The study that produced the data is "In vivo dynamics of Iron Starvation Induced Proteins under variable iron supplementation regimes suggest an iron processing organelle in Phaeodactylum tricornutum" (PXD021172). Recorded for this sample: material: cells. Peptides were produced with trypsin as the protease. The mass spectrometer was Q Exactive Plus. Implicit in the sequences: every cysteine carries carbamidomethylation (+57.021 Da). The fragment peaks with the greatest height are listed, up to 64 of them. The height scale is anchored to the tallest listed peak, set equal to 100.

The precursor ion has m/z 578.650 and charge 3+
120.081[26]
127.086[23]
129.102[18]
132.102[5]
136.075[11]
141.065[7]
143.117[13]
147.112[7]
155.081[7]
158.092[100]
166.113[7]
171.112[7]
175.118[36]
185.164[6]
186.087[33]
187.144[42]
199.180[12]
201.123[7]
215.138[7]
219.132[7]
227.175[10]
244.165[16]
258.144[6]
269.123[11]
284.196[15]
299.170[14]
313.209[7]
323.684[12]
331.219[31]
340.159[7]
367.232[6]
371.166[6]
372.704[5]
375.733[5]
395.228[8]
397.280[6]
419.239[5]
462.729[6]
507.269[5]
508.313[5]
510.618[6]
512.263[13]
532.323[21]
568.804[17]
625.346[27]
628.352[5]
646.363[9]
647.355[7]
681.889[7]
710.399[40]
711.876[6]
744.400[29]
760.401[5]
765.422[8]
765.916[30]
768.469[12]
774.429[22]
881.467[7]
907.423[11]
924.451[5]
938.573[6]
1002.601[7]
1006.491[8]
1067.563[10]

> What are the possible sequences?
TIPGNALSVHPDLPFR
How sure: 99%

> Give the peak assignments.
mz,ion
158.092,y1-NH3
187.144,a2
175.118,y1
744.400,y6
120.081,imm(F)
532.323,y4
284.196,a3
299.170,int. NAL
269.123,int. PGN
1067.563,y9
215.138,b2
881.467,y7
340.159,int. PGNA
647.355,y5
711.876,y13++
419.239,y3
760.401,y14++
372.704,y6++
507.269,y14+++